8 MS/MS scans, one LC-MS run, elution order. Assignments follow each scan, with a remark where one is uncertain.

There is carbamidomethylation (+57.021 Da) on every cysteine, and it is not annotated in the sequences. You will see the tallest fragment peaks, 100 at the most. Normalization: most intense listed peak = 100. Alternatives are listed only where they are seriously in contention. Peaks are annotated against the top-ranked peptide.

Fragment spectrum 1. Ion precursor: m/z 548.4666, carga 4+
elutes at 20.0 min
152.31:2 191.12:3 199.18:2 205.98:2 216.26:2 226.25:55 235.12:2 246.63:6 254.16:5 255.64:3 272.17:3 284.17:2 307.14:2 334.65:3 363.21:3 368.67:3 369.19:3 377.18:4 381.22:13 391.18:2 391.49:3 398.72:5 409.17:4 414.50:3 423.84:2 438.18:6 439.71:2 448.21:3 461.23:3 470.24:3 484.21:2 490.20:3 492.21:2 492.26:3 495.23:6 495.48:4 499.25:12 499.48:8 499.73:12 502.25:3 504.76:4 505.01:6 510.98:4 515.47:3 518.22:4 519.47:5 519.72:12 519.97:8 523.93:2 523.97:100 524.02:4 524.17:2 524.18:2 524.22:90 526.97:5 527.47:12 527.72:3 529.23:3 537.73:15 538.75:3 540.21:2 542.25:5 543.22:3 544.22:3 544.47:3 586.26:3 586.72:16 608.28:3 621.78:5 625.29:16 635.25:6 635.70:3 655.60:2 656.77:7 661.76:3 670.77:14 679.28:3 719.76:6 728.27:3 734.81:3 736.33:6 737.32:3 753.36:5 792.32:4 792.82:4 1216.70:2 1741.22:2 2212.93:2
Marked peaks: {"y2": 284.17, "y3": 381.22, "y3^2+": 191.12, "y4^2+": 255.64, "y5": 625.29, "y6": 753.36, "y6^2+": 377.18, "y8^2+": 461.23, "y10^3+": 409.17, "b2": 254.16, "b3": 369.19, "b4": 470.24, "b12^2+": 719.76, "y3-18": 363.21, "y4-18": 492.26, "y4-18^2+": 246.63, "y6-17": 736.33, "y6-17^2+": 368.67, "b6-98^2+": 334.65, "b10-98^2+": 586.72, "b11-98^2+": 635.25, "b12-98^2+": 670.77, "b14-98^2+": 792.32, "precursor-98^4+": 523.97, "precursor-17^4+": 544.22, "precursor-17^4+ 13C": 544.47, "b14-98^2+ 13C": 792.82}
Proposed sequence: RPDTES(ph)AEHS(ph)PAQDEPHK (prob. 0.95)
Neutral mass: 2189.837 Da

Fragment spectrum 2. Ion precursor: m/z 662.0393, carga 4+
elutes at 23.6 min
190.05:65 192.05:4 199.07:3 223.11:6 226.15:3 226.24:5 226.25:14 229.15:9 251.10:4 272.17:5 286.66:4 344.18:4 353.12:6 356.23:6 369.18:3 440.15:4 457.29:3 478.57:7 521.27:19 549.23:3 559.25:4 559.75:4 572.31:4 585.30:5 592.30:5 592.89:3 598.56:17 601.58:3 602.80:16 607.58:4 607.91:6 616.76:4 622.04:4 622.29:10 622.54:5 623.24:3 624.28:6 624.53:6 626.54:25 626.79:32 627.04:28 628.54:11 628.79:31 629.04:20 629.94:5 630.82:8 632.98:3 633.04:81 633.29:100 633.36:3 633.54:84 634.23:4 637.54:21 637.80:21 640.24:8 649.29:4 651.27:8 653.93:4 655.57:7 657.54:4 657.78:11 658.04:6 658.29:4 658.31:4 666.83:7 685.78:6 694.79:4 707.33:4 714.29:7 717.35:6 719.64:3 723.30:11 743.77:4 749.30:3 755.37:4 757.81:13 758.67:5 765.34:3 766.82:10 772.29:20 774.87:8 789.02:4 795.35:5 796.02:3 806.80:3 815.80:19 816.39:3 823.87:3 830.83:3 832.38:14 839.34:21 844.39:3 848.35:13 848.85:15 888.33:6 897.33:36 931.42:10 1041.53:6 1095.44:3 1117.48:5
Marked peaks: {"y2": 272.17, "y4": 457.29, "y4^2+": 229.15, "y5": 572.31, "y5^2+": 286.66, "y6^2+": 344.18, "y7": 816.39, "y9": 1041.53, "y9^2+": 521.27, "y10^2+": 602.80, "y11^2+": 666.83, "y12^2+": 717.35, "y12^3+": 478.57, "y13^2+": 774.87, "y14^2+": 832.38, "y16^3+": 653.93, "b3": 356.23, "b5": 585.30, "b19^3+": 749.30, "y11-17^2+": 658.31, "y14-17^2+": 823.87, "y16-98^2+": 931.42, "b7-98": 755.37, "precursor-98^4+": 637.54, "precursor-18^4+": 657.54, "precursor-17^4+": 657.78, "precursor-98^4+ 13C": 637.80, "precursor-17^4+ 13C": 658.04, "precursor-17^4+ 13C2": 658.29}
Proposed sequence: KQVNDTS(ph)EDDTQYPKEDDGKPR (prob. 0.85); else KQVNDT(ph)SEDDTQYPKEDDGKPR (prob. 0.15)
Neutral mass: 2644.128 Da

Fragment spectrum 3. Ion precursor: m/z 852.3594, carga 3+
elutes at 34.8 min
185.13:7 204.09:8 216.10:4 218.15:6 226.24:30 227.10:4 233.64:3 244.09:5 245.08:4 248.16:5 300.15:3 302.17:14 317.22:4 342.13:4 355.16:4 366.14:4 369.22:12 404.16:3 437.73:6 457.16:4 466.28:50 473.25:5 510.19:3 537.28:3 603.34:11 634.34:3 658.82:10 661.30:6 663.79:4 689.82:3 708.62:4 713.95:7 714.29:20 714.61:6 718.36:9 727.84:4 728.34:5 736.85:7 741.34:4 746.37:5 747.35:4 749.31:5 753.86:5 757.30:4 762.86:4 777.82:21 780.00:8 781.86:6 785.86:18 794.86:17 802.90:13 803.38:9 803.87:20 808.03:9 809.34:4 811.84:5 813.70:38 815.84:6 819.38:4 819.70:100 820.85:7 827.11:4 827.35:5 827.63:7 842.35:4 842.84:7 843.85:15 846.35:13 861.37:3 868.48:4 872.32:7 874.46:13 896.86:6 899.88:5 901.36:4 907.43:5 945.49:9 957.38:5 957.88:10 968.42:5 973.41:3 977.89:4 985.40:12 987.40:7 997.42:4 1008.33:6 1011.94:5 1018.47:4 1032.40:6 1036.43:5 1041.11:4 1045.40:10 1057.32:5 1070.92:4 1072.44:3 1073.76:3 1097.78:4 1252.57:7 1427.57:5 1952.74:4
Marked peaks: {"y3": 369.22, "y4": 466.28, "y4^2+": 233.64, "y5": 603.34, "y5^2+": 302.17, "y6": 718.36, "y8": 874.46, "y8^2+": 437.73, "y9": 945.49, "y9^2+": 473.25, "y10^2+": 537.28, "y13^2+": 658.82, "y18^2+": 968.42, "y19^2+": 1011.94, "b4": 404.16, "b7": 757.30, "b8": 872.32, "b9": 985.40, "b10": 1072.44, "b19": 1952.74, "b20^2+": 1045.40, "y15-98^2+": 736.85, "precursor-98^3+": 819.70, "precursor-18^3+": 846.35, "internal-GGE": 244.09}
Proposed sequence: MSGQESHDISS(ph)GGEQAGVDHPPPR (prob. 0.90); else MSGQESHDIS(ph)SGGEQAGVDHPPPR (prob. 0.05)
Neutral mass: 2554.056 Da

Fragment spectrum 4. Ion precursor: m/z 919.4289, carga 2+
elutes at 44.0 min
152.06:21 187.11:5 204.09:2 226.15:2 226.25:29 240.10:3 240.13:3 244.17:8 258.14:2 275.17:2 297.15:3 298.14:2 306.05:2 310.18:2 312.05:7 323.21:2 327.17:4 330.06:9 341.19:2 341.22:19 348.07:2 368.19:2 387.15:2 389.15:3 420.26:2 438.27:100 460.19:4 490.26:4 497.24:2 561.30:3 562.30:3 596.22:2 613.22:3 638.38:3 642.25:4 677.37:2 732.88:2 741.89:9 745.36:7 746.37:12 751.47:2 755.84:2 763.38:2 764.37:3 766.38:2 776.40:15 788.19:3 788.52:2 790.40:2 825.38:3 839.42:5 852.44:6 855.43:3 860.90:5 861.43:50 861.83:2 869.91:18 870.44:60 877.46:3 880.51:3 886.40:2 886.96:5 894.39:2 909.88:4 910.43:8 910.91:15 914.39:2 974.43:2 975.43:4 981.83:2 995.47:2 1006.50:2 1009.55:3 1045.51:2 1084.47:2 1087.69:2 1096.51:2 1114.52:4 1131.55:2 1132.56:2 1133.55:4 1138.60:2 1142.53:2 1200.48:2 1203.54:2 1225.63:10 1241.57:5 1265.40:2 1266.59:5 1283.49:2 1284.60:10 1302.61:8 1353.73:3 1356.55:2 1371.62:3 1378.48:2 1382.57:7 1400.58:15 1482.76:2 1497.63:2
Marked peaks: {"y2": 244.17, "y3": 341.22, "y4": 438.27, "y6": 638.38, "y7": 751.47, "y8": 880.51, "y9": 1009.55, "y10": 1138.60, "y11": 1225.63, "y12": 1353.73, "y12^2+": 677.37, "y13": 1482.76, "y13^2+": 741.89, "y14^2+": 825.38, "b5": 613.22, "b10": 1200.48, "b12": 1400.58, "b13": 1497.63, "y2-18": 226.15, "y3-18": 323.21, "y4-18": 420.26, "y13-18^2+": 732.88, "y14-98^2+": 776.40, "b4-98": 387.15, "b11-98": 1203.54, "b11-18": 1283.49, "b11-18^2+": 642.25, "b12-98": 1302.61, "b12-18": 1382.57, "precursor-98^2+": 870.44, "precursor-18^2+": 910.43, "precursor-17^2+": 910.91, "internal-EK-18": 240.13, "internal-EK": 258.14}
Proposed sequence: TSS(ph)EKSEEELTVPPPK (prob. 0.95)
Neutral mass: 1836.843 Da

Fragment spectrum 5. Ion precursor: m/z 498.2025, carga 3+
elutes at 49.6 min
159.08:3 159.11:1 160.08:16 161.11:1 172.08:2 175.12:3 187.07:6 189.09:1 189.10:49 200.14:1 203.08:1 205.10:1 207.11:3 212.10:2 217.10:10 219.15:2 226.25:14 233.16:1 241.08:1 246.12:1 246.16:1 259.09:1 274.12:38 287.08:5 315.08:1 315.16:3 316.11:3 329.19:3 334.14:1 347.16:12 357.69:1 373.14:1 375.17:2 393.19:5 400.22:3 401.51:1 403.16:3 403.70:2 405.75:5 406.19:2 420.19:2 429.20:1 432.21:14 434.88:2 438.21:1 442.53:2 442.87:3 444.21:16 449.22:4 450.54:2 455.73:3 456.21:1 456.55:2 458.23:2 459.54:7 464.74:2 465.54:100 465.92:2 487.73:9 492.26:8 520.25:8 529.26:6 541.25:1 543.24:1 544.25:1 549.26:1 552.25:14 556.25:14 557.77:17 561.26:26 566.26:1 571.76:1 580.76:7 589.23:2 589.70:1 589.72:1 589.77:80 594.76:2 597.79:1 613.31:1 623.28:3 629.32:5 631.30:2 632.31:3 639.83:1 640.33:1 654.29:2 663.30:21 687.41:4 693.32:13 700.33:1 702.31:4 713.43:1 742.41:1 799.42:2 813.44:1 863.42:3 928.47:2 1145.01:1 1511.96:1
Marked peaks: {"y1": 175.12, "y2": 246.16, "y3": 393.19, "y4": 556.25, "y5": 693.32, "y5^2+": 347.16, "y6^2+": 403.70, "y7": 863.42, "y7^2+": 432.21, "y9^2+": 561.26, "y10^2+": 589.77, "y11^2+": 663.30, "y11^3+": 442.53, "b2": 315.08, "y3-64": 329.19, "y4-64": 492.26, "y5-64": 629.32, "y5-64^2+": 315.16, "y7-64": 799.42, "y7-64^2+": 400.22, "y8-64": 928.47, "y8-18^2+": 487.73, "y9-64^2+": 529.26, "y9-18^2+": 552.25, "y10-64^2+": 557.77, "y10-18^2+": 580.76, "y11-64^2+": 631.30, "y11-18^2+": 654.29, "b2-98": 217.10, "b3-98": 274.12, "b4-98": 403.16, "b6-98": 589.23, "b7-98": 702.31, "b8-98^2+": 420.19, "a2": 287.08, "precursor-98^3+": 465.54, "internal-GE-28": 159.08, "internal-GE": 187.07, "internal-FG": 205.10, "internal-EE-18": 241.08, "internal-EE": 259.09, "internal-GEE": 316.11, "internal-FGE": 334.14, "internal-GEEG": 373.14, "internal-EEGL": 429.20, "y11^3+ 13C": 442.87}
Proposed sequence: S(ph)FGEEGLHYM(ox)AR (prob. 0.99)
Neutral mass: 1491.586 Da

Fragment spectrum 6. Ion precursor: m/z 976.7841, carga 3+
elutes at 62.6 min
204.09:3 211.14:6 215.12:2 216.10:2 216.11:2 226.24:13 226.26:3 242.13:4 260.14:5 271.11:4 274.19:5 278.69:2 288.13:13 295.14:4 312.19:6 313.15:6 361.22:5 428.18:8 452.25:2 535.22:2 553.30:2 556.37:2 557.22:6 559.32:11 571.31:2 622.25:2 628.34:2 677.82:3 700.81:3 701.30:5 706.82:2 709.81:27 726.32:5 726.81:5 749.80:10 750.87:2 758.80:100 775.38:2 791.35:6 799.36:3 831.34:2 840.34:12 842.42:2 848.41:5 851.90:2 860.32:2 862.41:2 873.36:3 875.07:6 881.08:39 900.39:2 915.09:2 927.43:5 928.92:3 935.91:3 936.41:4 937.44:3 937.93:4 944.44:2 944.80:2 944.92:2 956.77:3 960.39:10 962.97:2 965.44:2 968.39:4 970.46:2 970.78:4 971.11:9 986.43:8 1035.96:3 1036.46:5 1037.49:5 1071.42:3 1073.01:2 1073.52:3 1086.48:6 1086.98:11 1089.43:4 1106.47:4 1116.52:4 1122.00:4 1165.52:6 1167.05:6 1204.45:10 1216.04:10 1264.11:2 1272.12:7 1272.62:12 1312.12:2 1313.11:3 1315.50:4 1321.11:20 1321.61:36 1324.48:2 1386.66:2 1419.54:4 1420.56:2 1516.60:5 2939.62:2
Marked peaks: {"y4": 556.37, "y4^2+": 278.69, "y12^2+": 706.82, "y14^2+": 799.36, "y16^2+": 900.39, "y17^2+": 935.91, "y18^2+": 986.43, "y19^2+": 1035.96, "y20^2+": 1086.48, "y21^2+": 1122.00, "y22^2+": 1165.52, "y23^2+": 1216.04, "y25^2+": 1321.11, "y25^3+": 881.08, "b2": 288.13, "y18-98^2+": 937.44, "y20-98^2+": 1037.49, "y21-98^2+": 1073.01, "y22-98^2+": 1116.52, "y23-98^2+": 1167.05, "y25-98^2+": 1272.12, "y25-18^2+": 1312.12, "a2": 260.14, "precursor-18^3+": 970.78, "precursor-17^3+": 971.11, "internal-TPL": 312.19, "internal-PLTSAT": 571.31, "y17^2+ 13C": 936.41, "y19^2+ 13C": 1036.46, "y21-98^2+ 13C": 1073.52, "y20^2+ 13C": 1086.98, "y25-98^2+ 13C": 1272.62, "y25^2+ 13C": 1321.61}
Proposed sequence: WTPLTSATVTASDANGSGETEES(ph)PKRR (prob. 0.70); else WTPLTSATVTASDANGS(ph)GETEESPKRR (prob. 0.10); else WTPLTSATVTASDANGSGET(ph)EESPKRR (prob. 0.05)
Protein match: At5g55210 (MCO15.16, Q9FLP2) | Taxon: Arabidopsis thaliana | Neutral mass: 2927.330 Da

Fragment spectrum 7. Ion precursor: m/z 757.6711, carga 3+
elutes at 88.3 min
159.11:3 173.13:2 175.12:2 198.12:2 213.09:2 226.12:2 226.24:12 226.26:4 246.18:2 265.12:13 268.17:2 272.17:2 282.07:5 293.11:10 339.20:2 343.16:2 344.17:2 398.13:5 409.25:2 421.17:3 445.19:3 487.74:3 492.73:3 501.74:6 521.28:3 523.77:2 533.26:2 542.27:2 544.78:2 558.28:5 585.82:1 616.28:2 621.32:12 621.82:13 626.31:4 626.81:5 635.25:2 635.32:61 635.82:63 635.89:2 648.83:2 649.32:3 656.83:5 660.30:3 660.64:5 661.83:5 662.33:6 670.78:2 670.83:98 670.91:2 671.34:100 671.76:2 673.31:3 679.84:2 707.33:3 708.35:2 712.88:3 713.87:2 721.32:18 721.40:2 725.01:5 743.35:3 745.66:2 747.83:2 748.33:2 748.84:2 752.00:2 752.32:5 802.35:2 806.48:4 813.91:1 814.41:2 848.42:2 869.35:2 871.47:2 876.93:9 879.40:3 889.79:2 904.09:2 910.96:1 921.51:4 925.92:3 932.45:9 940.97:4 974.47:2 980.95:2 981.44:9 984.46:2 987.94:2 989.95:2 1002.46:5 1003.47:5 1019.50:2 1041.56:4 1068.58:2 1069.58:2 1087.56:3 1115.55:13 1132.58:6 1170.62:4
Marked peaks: {"y2": 246.18, "y3": 409.25, "y7": 806.48, "y8": 921.51, "y9": 1068.58, "y13^2+": 712.88, "y15^2+": 813.91, "y17^2+": 925.92, "y18^2+": 989.95, "y18^3+": 660.30, "b2": 293.11, "b3": 421.17, "y16-98^2+": 848.42, "y17-98^2+": 876.93, "y18-98^2+": 940.97, "y18-18^2+": 980.95, "y18-17^2+": 981.44, "a2": 265.12, "precursor-98^3+": 725.01, "precursor-17^3+": 752.00, "y18^3+ 13C": 660.64, "y15^2+ 13C": 814.41, "y9 13C": 1069.58}
Proposed sequence: YEQGS(ph)SDGGNKFDGLNLYVK (prob. 0.80); else YEQGSS(ph)DGGNKFDGLNLYVK (prob. 0.10)
Neutral mass: 2269.991 Da

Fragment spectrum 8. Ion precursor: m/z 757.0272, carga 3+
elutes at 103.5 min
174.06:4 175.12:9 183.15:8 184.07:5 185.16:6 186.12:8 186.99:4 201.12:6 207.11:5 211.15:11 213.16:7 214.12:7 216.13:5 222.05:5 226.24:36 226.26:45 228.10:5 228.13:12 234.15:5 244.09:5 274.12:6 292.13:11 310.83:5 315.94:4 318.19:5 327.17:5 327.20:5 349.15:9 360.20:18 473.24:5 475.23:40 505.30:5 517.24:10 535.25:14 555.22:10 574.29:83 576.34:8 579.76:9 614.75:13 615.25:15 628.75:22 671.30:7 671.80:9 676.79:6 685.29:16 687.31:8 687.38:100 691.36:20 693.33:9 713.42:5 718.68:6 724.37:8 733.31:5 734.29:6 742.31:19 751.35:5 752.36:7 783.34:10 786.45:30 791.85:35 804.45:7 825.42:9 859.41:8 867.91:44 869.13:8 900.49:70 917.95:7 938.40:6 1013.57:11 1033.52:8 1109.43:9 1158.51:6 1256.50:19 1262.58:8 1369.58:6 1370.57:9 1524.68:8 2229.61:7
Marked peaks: {"y1": 175.12, "y3": 360.20, "y4": 475.23, "y5": 574.29, "y6": 687.38, "y7": 786.45, "y8": 900.49, "y9": 1013.57, "b10": 1109.43, "b10^2+": 555.22, "b11": 1256.50, "b11^2+": 628.75, "b12": 1369.58, "b12^2+": 685.29, "b13^2+": 742.31, "b14^2+": 791.85, "b3-98": 244.09, "b11-98": 1158.51, "b11-98^2+": 579.76, "b13-98^2+": 693.33, "b13-18^2+": 733.31, "b14-17^2+": 783.34, "precursor-17^3+": 751.35, "internal-VL-28": 185.16, "internal-NV-28": 186.12, "internal-SL": 201.12, "internal-VL": 213.16, "internal-NV": 214.12, "internal-LN": 228.13, "internal-LNV": 327.20, "internal-SNF": 349.15, "b12 13C": 1370.57}
Proposed sequence: S(ph)SSLQSHTSNFLNVLVDANR (prob. 0.35); else SSS(ph)LQSHTSNFLNVLVDANR (prob. 0.20); else SS(ph)SLQSHTSNFLNVLVDANR (prob. 0.20); else SSSLQS(ph)HTSNFLNVLVDANR (prob. 0.15); else none of these (prob. 0.10)
Protein match: ATP synthase subunit delta, chloroplastic (ATPD, Q9SSS9) | Taxon: Arabidopsis thaliana | Neutral mass: 2268.060 Da

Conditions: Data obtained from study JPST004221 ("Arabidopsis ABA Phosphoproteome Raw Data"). The sample originates from Arabidopsis thaliana. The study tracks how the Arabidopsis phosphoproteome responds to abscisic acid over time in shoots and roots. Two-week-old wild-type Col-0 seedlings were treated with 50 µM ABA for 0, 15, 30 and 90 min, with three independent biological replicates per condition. Phosphopeptides enriched by HAMMOC (hydroxy acid-modified metal oxide chromatography); label-free quantification by data-dependent acquisition on a Q Exactive. Sample conditions: strain: Col-0; genotype: wild type; material: shoot; treatment: abscisic acid (ABA); dose: 50 µM; time: 90 min; extract: phosphopeptide enrichment (HAMMOC). Cleavage enzyme: trypsin. Instrument: Q Exactive, HCD.